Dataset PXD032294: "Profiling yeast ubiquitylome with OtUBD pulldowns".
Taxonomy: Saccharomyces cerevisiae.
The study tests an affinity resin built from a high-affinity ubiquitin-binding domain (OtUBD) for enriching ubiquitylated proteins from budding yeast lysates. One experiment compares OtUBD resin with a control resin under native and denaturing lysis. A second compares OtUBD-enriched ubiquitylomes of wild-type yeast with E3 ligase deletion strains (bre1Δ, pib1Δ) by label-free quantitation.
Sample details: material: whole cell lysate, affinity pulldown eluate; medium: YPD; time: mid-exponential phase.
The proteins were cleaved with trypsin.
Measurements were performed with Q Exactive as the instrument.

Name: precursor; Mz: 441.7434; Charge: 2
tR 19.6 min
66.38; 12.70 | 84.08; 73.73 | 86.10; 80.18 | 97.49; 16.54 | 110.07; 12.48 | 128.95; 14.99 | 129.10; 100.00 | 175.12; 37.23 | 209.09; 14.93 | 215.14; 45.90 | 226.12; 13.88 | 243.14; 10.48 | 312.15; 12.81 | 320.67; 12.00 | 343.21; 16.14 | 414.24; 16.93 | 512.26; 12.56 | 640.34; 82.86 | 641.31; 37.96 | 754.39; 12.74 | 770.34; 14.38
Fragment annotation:
640.34,y6
84.08,imm(K-NH3)
175.12,y1
414.24,y4
343.21,y3
226.12,b2-NH3
754.39,y7
320.67,y6²⁺
243.14,b2
Best candidate: KNPEAPAR, 99%
PTMs: none | Elemental formula: C37H63N13O12 | Monoisotopic mass: 881.4719 Da | Mass error: +0.4 ppm | Cleavages seen: 5 of 7 | Source protein: Ubiquitin-binding protein CUE5 (CUE5, Q08412) | Measured neutral mass: 881.472 Da